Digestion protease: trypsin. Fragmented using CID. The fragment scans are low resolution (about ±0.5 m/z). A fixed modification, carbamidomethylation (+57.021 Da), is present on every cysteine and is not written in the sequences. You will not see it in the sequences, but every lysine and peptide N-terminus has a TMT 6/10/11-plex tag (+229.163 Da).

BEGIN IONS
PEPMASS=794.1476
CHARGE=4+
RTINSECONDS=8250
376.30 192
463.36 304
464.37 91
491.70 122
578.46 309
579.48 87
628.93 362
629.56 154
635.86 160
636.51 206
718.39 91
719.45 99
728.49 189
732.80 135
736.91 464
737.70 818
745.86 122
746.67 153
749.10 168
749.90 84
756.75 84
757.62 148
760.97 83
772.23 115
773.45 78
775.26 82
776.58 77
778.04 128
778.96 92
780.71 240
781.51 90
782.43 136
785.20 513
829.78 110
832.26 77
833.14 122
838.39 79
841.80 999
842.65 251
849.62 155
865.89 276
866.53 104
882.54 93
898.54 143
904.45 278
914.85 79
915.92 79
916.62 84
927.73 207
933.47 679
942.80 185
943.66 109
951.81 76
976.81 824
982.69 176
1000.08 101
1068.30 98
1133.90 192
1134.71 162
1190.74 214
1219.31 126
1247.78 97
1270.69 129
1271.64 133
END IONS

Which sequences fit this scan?
FSFYLNRDPEGQPGGELMLGGTDSK - 90%

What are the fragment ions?
* 376.30 = y1
* 463.36 = y2
* 578.46 = y3
* 718.39 = y5-H2O
* 745.86 = y13++
* 776.58 = y6-NH3
* 838.39 = y15++
* 904.45 = y23+++
* 933.47 = y24+++
* 951.81 = y17++

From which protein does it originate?
Cathepsin D (Ctsd, P18242), residues 227 to 251; number of other genes with the same peptide: 1.

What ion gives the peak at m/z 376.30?
That's y1 at m/z 376.30, in other words the last residue (K), charge 1+.

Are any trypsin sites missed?
1 altogether: after R7.